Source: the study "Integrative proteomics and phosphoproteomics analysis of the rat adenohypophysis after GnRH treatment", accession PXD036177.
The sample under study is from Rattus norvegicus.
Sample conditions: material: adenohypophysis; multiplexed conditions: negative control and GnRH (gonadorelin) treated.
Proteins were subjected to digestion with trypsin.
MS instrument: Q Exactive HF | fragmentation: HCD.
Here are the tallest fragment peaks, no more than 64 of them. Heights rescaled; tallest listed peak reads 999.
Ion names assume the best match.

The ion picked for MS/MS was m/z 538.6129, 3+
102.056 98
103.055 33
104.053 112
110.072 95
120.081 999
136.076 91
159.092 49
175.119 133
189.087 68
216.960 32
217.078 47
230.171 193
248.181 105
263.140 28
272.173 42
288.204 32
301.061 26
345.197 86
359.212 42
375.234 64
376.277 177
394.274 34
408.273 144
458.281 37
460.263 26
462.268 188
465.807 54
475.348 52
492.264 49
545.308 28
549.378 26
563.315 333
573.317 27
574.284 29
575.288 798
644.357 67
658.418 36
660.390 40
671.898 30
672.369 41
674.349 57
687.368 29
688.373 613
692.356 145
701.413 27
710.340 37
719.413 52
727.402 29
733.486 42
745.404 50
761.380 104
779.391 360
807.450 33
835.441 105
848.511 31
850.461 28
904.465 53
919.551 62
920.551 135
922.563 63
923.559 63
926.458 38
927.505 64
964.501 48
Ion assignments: y1 +R 175.12; y2 +I 288.20; y3 +S 375.23; y4 +S 462.27; y5 +T 563.32; y6 +E 692.36; y7 +S 779.39; y8 +F 926.46; b1 +(tmt)-E 359.21; b2 +T 460.26; b3 +D 575.29; b4 +L 688.37; b5 +F 835.44; y5-18 545.31; y6-18 674.35; y7-18 761.38; b6-18 904.47; a5 807.45; internal-TS 189.09; imm(E) 102.06; imm(F) 120.08; cleaved tag 230.17
Best candidate: (tmt)-ETDLFSETSSIR (99%)
Mods: a TMT 6/10/11-plex tag on the N-terminus | Monoisotopic mass: 1612.8147 Da | Intensity explained: 66% | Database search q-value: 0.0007 | Residues the ladder does not order: none